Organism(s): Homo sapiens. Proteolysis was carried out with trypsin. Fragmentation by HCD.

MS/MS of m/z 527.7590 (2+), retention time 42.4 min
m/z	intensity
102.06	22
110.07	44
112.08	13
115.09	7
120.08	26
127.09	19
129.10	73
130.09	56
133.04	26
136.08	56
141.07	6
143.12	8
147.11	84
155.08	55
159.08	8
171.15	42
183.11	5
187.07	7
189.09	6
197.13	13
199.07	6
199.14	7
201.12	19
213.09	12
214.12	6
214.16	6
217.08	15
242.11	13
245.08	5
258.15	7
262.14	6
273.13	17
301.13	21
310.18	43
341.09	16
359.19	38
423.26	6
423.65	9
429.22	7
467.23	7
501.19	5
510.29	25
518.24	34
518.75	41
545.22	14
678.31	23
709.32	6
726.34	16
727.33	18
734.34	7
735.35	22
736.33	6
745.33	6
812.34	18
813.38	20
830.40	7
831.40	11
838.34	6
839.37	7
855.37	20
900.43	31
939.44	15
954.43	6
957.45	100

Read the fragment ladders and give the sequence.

Given a precursor m/z of 527.7590 and a charge of 2+, the neutral mass equals 1053.503 Da.

Start at 19.018 (water plus a proton) and follow the y series from the C-terminus:
y1 147.11: +128.09 = K
y2 310.18: +163.07 = Y
y3 423.26: +113.08 = L/I
y4 510.29: +87.03 = S
y? 900.43: +390.14 = an unread stretch
y? 957.45: +57.02 = G
From: last y ion; to: whole peptide (MH+); difference: 97.06 = P

b series (read from the N-terminus; start 1.007, a proton):
b2 155.08: +154.07 = a mass that would fit G + P
b3 242.11: +87.03 = S
b? 545.22: +303.11 = an unread stretch
b? 745.33: +200.11 = a mass that would fit L/I + S, or T + V
MH+ minus water minus the last b ion: 291.17 = a mass that would fit K + Y

Result: PGS[303.11]SLYK, incomplete where a mass is shown. Any L could be I.

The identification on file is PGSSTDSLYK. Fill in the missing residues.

303.11 Da is STD, whose residues add up to 303.107.
Calculated mass 1053.498 Da; observed 1053.503 Da.

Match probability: 0.99
Explained peaks: {"a2": 127.09, "y1-H2O": 129.10, "y1-NH3": 130.09, "imm(Y)": 136.08, "y1": 147.11, "b2": 155.08, "int. SL-H2O": 183.11, "int. ST": 189.09, "int. TD-H2O": 199.07, "int. SL": 201.12, "a3": 214.12, "int. TD": 217.08, "b3": 242.11, "y2": 310.18, "y3": 423.26, "y4": 510.29, "prec-H2O(2+)": 518.75, "b6": 545.22, "b8-H2O": 727.33, "b8": 745.33, "y8": 900.43, "y9-H2O": 939.44, "y9": 957.45}